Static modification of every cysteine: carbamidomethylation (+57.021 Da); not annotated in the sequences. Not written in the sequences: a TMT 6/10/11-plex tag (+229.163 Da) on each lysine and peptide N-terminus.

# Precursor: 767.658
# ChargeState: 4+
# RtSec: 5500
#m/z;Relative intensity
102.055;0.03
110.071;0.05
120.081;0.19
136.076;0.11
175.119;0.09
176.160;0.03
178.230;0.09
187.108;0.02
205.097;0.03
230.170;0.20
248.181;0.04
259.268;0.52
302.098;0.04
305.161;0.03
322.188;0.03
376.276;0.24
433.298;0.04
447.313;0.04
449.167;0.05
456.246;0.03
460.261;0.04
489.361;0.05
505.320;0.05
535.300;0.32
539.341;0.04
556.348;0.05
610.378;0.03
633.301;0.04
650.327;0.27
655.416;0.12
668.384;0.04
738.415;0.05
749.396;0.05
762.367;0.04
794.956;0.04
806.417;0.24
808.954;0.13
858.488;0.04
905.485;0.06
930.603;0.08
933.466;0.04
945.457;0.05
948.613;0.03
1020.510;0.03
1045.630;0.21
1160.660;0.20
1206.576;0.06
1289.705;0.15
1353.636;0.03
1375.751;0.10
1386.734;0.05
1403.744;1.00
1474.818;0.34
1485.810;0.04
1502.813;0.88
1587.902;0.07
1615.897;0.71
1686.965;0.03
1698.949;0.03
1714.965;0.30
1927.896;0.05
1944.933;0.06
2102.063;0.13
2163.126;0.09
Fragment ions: 102.055 [immonium E], 120.081 [immonium F], 175.119 [y1], 205.097 [internal FG], 230.170 [intact tag], 302.098 [internal GED], 305.161 [y2-NH3], 322.188 [y2], 449.167 [internal FGED], 456.246 [internal ENVL], 460.261 [b2], 535.300 [y5], 633.301 [y6-NH3], 650.327 [y6], 749.396 [y7], 806.417 [y8], 905.485 [y9], 930.603 [b4], 1020.510 [y10], 1045.630 [b5], 1160.660 [b6], 1206.576 [y12], 1289.705 [b7], 1353.636 [y13], 1375.751 [a8], 1403.744 [b8], 1474.818 [a9], 1502.813 [b9], 1587.902 [a10], 1615.897 [b10], 1686.965 [a11], 1714.965 [b11], 2163.126 [b15]
Sequences that fit:
1. TELKN(deam)DENVLVFGEDVGVN(deam)GGVFR: very strong, 99%
Monoisotopic mass: 3066.5915 Da
Intensity explained: 72%
Bond coverage: 18 of 23
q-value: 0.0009
From protein: Pyruvate dehydrogenase E1 component subunit beta (pdhB, P21882)
Protein's organism: Bacillus subtilis
Order not fixed by the main ion series: T1-E2, L3-K4, G13-E14, G20-V22

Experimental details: Organism of origin: Bacillus subtilis PY79. Sample conditions: strain: PY79; material: mature spores; extract: high pH reversed-phase peptide fraction; fraction: 2. Cleavage enzyme: trypsin. Spectra from Orbitrap Fusion.